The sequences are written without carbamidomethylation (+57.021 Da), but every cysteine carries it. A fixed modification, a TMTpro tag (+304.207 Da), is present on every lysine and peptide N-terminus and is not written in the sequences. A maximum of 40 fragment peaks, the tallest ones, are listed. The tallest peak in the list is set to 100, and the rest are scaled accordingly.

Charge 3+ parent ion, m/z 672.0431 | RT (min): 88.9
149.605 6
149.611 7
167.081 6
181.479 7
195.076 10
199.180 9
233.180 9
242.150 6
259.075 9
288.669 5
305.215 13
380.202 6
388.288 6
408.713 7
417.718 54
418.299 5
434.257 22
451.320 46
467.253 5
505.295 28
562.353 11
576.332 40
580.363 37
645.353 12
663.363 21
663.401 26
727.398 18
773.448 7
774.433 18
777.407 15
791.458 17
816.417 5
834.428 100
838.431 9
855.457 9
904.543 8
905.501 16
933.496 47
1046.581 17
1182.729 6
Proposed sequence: EAASNGVLIQM(ox)EK
Match probability: 99%
Modified residues: oxidation on M11; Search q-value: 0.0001; Precursor neutral mass: 2013.107 Da; Order taken from the database: none
Ions assigned:
* 242.150 = int IQ
* 305.215 = whole tag
* 434.257 = b1
* 451.320 = y1
* 505.295 = b2
* 562.353 = y2-H2O
* 576.332 = b3
* 580.363 = y2
* 645.353 = b4-H2O
* 663.363 = b4
* 663.401 = y3-CH4SO
* 727.398 = y3
* 777.407 = b5
* 791.458 = y4-CH4SO
* 816.417 = b6-H2O
* 834.428 = b6
* 838.431 = y4-NH3
* 855.457 = y4
* 904.543 = y5-CH4SO
* 905.501 = a7
* 933.496 = b7
* 1046.581 = b8

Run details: The study covers Homo sapiens and Mus musculus. Experimental condition: run type: fraction series; material: hippocampus; tmt channels: wild type and Crbn knockout mice (4 each); fraction: 7. The sample was digested using trypsin. Instrument used: Orbitrap Eclipse. Fragmentation used: HCD.